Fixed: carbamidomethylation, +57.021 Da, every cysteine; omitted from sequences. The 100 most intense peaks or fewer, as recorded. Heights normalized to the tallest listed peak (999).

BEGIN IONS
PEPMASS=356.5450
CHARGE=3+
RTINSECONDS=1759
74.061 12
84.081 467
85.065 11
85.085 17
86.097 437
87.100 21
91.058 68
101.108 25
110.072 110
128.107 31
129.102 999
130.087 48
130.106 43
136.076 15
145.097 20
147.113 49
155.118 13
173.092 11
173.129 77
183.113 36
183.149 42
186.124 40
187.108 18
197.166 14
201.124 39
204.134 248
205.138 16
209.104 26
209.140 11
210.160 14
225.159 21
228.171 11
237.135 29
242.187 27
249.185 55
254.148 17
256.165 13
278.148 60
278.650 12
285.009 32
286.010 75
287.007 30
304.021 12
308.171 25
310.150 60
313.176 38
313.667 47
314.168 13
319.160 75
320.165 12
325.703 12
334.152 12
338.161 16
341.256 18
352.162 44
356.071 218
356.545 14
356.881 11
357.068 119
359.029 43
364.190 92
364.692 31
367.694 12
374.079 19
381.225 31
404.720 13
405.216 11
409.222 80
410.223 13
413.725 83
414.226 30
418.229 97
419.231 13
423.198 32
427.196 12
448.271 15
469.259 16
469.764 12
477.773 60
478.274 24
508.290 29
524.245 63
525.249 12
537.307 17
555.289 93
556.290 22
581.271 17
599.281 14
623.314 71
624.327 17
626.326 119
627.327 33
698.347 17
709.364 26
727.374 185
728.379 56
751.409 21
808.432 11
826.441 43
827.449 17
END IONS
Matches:
  LKVTAHVDGK: confident, 99%
Molecular formula: C47H82N14O14
Monoisotopic mass: 1066.6135 Da
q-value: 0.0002
From protein: Cephalosporin-C deacetylase (PBR_0355, D8DY06)
Residues: 75-84
Species: Segatella baroniae
Neutral mass: 1066.613 Da
Residues the ladder does not order: none
Interpreted peaks: 74.06 (y1 2+) | 84.08 (imm(K-NH3)) | 85.09 (imm(K-NH3) isotope) | 86.10 (imm(L/I)) | 87.10 (imm(L/I) isotope) | 101.11 (imm(K)) | 110.07 (imm(H)) | 129.10 (y1-H2O) | 130.09 (y1-NH3) | 130.11 (y1-H2O isotope) | 145.10 (TA-CO internal) | 147.11 (y1) | 173.09 (TA internal) | 173.13 (VT-CO internal) | 183.11 (VT-H2O internal) | 186.12 (y2-H2O) | 187.11 (y2-NH3) | 201.12 (VT internal) | 204.13 (y2) | 205.14 (y2 isotope) | 209.10 (AH internal) | 209.14 (HV-CO internal) | 225.16 (b2-NH3) | 228.17 (KV internal) | 237.14 (HV internal) | 242.19 (b2) | 278.15 (y5 2+) | 278.65 (y5 2+ isotope) | 308.17 (AHV internal) | 310.15 (TAH internal) | 313.67 (y6 2+) | 314.17 (y6 2+ isotope) | 319.16 (y3) | 320.17 (y3 isotope) | 325.70 (b6 2+) | 341.26 (b3) | 352.16 (HVD internal) | 356.55 (precursor 3+) | 356.88 (precursor 3+ isotope) | 364.19 (y7 2+) | 364.69 (y7 2+ isotope) | 404.72 (y8-H2O 2+) | 405.22 (y8-NH3 2+) | 409.22 (VTAH internal) | 410.22 (VTAH internal isotope) | 413.73 (y8 2+) | 414.23 (y8 2+ isotope) | 418.23 (y4) | 419.23 (y4 isotope) | 423.20 (AHVD internal) | 469.26 (y9-NH3 2+) | 469.76 (y9-NH3 2+ isotope) | 477.77 (y9 2+) | 478.27 (y9 2+ isotope) | 555.29 (y5) | 556.29 (y5 isotope) | 626.33 (y6) | 627.33 (y6 isotope) | 709.36 (y7-H2O) | 727.37 (y7) | 728.38 (y7 isotope) | 808.43 (y8-H2O) | 826.44 (y8) | 827.45 (y8 isotope)

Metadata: The biological material was derived from Segatella baroniae B14. Prevotella bryantii B14 was grown anaerobically with or without monensin (ethanol vehicle control) and sampled over 72 h for label-free proteomics. The design compares monensin-treated and control cultures across time points, with triplicate cultures. Experimental condition: strain: B14; material: cells; medium: M2-B. The sample was digested using trypsin. Tandem mass spectra were obtained on Q Exactive HF by means of HCD fragmentation.